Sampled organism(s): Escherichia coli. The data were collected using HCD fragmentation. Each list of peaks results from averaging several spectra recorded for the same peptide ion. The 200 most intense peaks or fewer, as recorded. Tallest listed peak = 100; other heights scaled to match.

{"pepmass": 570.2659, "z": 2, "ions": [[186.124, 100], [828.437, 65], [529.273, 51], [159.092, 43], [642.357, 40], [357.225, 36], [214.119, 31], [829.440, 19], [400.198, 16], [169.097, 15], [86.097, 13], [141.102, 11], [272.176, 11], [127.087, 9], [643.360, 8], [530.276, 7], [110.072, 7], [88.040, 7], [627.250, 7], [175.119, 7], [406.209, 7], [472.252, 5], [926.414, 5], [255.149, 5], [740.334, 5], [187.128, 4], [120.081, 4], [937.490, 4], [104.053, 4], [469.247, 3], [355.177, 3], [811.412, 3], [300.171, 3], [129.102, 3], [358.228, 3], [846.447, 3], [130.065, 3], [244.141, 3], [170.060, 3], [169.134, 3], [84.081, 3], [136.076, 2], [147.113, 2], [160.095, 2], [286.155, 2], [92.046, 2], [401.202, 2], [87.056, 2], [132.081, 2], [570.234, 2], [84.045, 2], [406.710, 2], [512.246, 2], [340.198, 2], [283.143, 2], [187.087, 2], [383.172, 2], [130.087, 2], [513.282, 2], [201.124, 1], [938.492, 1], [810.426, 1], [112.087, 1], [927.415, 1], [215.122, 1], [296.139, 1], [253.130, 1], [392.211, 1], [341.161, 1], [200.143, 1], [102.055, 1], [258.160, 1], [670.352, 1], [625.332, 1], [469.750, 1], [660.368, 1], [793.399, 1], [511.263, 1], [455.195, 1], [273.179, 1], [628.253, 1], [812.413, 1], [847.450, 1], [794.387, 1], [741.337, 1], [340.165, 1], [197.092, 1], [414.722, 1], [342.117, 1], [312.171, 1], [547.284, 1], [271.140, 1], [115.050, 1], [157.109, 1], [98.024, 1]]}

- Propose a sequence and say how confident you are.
    NVWLGDIS[+79.9663]R, 99%

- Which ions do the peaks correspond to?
  86.097: immonium L/I
87.056: a1
88.040: immonium D
112.087: immonium R-NH3
157.109: y1-H2O
159.092: immonium W
160.095: immonium W 13C
175.119: y1
186.124: a2
187.128: a2 13C
197.092: b2-NH3
214.119: b2
215.122: b2 13C
244.141: y2-H3PO4
258.160: int(VW-CO)
272.176: int(WL-CO)
273.179: int(WL-CO) 13C
286.155: int(VW)
300.171: int(WL)
342.117: y2
357.225: y3-H3PO4
358.228: y3-H3PO4 13C
383.172: b3-NH3
400.198: b3
401.202: b3 13C
414.722: y7-H3PO4++
472.252: y4-H3PO4
513.282: b4
529.273: y5-H3PO4
530.276: y5-H3PO4 13C
627.250: y5
628.253: y5 13C
642.357: y6-H3PO4
643.360: y6-H3PO4 13C
740.334: y6
741.337: y6 13C
828.437: y7-H3PO4
829.440: y7-H3PO4 13C
926.414: y7
927.415: y7 13C